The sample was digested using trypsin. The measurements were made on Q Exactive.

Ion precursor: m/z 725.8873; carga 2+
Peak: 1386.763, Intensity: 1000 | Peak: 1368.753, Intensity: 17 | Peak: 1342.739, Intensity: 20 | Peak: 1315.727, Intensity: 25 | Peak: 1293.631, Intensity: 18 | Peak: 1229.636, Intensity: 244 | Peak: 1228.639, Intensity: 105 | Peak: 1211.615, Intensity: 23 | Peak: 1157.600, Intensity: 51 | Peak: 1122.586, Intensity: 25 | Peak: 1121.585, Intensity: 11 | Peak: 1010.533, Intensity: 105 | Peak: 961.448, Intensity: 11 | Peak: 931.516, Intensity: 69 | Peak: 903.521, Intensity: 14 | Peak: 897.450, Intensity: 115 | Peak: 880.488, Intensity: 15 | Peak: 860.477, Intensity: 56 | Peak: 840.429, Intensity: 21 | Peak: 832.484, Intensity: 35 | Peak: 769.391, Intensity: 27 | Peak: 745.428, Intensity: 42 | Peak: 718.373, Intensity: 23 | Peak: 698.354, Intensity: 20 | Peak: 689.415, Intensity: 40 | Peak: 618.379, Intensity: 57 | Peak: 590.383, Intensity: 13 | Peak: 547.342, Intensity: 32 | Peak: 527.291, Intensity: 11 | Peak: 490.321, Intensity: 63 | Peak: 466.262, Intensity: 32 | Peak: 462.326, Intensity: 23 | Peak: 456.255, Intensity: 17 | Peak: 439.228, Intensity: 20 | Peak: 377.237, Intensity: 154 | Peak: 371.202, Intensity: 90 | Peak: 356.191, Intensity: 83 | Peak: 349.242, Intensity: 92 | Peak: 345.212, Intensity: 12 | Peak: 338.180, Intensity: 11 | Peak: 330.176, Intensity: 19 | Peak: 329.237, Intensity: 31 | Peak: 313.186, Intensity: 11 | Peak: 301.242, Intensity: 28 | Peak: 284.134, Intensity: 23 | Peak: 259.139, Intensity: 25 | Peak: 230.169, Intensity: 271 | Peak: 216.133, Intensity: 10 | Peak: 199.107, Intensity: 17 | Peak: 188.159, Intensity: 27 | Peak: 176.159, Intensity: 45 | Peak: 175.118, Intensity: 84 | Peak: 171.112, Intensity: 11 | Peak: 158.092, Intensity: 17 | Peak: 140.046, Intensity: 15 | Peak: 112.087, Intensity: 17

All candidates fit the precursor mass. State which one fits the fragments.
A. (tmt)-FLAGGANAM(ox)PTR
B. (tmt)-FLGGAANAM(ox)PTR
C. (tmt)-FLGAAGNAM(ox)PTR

C fits best. Matched b and y ions by option: 7 for A, 7 for B and 9 for C.

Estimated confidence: 99%
Fragment assignments:
| m/z | ion |
|---|---|
| 230.169 | tag ion |
| 377.237 | b1+ |
| 897.450 | y10-CH4SO+ |
| 1010.533 | y11-CH4SO+ |
| 349.242 | a1+ |
| 175.118 | y1+ |
| 356.191 | y3-NH3+ |
| 931.516 | b8+ |
| 490.321 | b2+ |
| 618.379 | b4+ |
| 860.477 | b7+ |
| 1157.600 | b10-H2O+ |
| 689.415 | b5+ |
| 832.484 | a7+ |
| 547.342 | b3+ |
| 769.391 | y8-CH4SO+ |
| 259.139 | y2-NH3+ |
| 462.326 | a2+ |
| 840.429 | y9-CH4SO+ |
| 698.354 | y7-CH4SO+ |
| 158.092 | y1-NH3+ |
| 112.087 | immonium R-NH3 |
| 456.255 | y4-CH4SO+ |
| 903.521 | a8+ |
| 590.383 | a4+ |
| 961.448 | y10+ |
| 527.291 | y5-CH4SO+ |
| 313.186 | int(LGAA) |